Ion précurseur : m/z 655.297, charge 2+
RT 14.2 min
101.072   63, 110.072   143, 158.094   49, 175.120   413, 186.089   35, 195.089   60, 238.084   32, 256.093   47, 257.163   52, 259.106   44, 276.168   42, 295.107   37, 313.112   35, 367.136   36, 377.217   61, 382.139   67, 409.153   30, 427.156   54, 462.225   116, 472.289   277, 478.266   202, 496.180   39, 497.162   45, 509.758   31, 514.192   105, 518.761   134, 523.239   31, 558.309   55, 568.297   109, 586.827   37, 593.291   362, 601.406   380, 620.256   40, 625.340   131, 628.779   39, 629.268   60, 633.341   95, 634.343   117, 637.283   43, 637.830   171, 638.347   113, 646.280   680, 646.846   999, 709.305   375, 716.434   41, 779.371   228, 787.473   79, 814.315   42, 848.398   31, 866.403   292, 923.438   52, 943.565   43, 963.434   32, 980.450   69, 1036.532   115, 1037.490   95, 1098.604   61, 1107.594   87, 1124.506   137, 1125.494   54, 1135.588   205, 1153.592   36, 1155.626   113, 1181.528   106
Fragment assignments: [(175.12, "y1+"), (276.17, "y2+"), (377.22, "y3+"), (478.27, "y4+"), (593.29, "y5+"), (779.37, "y6+"), (866.40, "y7+"), (980.45, "y8+"), (1124.51, "y10+"), (1181.53, "y11+"), (186.09, "b2+"), (848.40, "y7-H2O+"), (963.43, "y8-NH3+"), (256.09, "b3-NH3+"), (313.11, "b4-NH3+"), (427.16, "b5-NH3+"), (514.19, "b6-NH3+"), (814.32, "b8-H2O+"), (101.07, "a1+"), (158.09, "a2+"), (259.11, "int(SGN)")]
Peptide: QGSGNSWDTTTR (99%)
PTMs: none
Calculated monoisotopic mass: 1308.5695 Da
Matched intensity: 31%
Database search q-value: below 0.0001
Source protein: ATP-grasp family protein (C3Y92_08250, A0A4V0YQR5)
Location: 206-217
Measured neutral mass: 1308.579 Da
Residues the ladder does not order: S3-G4
Probably mixed in: HGGDRADLTIVR/2 at m/z 655.35, with b2+ 195.09, b4+ 367.14, b5+ 523.24, y5+ 601.41, b7+ 709.31, y6+ 716.43, y7+ 787.47, b9+ 923.44, b11+ 1135.59

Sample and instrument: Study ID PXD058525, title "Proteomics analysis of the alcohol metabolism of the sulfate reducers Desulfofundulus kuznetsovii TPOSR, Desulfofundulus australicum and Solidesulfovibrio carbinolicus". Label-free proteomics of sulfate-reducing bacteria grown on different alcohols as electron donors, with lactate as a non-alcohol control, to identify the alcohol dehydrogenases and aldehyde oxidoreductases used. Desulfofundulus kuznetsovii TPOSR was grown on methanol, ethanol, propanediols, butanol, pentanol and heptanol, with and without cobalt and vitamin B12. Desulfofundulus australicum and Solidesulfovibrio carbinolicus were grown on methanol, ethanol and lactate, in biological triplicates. The sample: material: cells; genotype: wild type; treatment: electron donor: methanol; dose: 20 mM; medium: sulfate basal medium with cobalt and vitamin B12; time: mid-exponential phase. Protease: trypsin. Which instrument and fragmentation? Orbitrap Exploris 480 and HCD.